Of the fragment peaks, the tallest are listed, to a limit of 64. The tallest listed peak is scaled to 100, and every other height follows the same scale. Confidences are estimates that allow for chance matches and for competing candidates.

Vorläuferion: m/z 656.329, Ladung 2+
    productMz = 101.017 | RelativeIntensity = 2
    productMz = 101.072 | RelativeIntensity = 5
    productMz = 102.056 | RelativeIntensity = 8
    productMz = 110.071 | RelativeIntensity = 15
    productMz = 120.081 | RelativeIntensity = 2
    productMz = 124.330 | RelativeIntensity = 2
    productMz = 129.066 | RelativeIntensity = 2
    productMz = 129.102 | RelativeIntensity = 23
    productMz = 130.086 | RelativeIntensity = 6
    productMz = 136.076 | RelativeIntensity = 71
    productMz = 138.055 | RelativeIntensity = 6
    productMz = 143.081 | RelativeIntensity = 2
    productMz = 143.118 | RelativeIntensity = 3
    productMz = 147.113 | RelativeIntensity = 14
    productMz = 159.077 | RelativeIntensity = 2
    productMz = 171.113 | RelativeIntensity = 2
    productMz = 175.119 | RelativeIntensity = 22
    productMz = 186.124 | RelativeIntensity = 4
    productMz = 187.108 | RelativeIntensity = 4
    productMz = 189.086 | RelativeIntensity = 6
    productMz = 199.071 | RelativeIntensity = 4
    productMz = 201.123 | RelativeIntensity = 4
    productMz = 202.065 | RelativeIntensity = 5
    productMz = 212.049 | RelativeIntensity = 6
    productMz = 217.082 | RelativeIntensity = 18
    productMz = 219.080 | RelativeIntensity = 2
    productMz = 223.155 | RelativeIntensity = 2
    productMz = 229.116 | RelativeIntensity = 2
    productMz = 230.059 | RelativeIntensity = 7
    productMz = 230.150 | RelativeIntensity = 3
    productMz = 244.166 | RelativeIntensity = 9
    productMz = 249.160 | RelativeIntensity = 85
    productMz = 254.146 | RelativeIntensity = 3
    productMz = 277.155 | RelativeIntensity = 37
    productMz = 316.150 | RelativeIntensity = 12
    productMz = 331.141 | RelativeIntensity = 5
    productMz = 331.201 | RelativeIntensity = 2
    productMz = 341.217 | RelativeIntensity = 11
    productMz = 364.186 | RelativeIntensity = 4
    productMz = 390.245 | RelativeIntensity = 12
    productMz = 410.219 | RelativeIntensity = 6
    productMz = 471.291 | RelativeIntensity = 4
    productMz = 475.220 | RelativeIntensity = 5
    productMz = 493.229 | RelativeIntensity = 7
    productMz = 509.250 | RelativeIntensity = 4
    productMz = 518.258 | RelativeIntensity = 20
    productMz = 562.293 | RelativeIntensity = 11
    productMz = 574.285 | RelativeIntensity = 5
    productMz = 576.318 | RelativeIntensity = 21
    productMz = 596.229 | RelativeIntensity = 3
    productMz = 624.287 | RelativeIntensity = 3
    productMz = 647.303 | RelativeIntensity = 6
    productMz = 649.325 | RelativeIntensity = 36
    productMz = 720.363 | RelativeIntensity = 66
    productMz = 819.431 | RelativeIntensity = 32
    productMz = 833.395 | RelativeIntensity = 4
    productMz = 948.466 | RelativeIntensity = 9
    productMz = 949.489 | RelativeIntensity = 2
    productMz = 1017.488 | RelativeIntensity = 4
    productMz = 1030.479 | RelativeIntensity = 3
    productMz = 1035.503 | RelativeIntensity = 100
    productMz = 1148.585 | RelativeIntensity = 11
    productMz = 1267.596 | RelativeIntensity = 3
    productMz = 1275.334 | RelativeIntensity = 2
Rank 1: YLSEVASGDSKR (0.99)
Share of listed intensity explained: 76% | Cleavages seen: 9 of 11 | Source protein: 14-3-3 protein beta/alpha-A (ywhaba, Q5PRD0) | Location: 128-139 | Taxon: Danio rerio | Neutral mass: 1310.643 Da | Order not shown by the fragments: G8-D9, S10-K11
Fragment annotation:
y10	1035.503
a2	249.160
immonium Y	136.076
y7	720.363
b2	277.155
y6	649.325
y8	819.431
y1	175.119
y10²⁺	518.258
internal-SE	217.082
y3	390.245
internal-SEV	316.150
y11	1148.585
y5	562.293
y9	948.466
immonium E	102.056
b4	493.229
internal-SE-CO	189.086
y8²⁺	410.219
b4-H2O	475.220
b5-H2O	574.285
b3	364.186
y10-H2O	1017.488
internal-SE-H2O	199.071
y10-H2O²⁺	509.250
internal-LS	201.123
internal-VA-CO	143.118
internal-AS	159.077
internal-EV	229.116
internal-VA	171.113

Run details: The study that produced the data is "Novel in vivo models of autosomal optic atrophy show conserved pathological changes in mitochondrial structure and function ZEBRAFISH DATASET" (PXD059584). Taxon: Danio rerio. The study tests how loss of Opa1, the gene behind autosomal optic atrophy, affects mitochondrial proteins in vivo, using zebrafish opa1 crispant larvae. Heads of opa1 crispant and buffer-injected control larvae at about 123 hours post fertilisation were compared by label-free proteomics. Experimental condition: material: larval heads. Proteins were digested with trypsin. The spectra were recorded on Q Exactive. Multiply charged fragments may be listed at their singly charged m/z, since the data were charge-deconvoluted.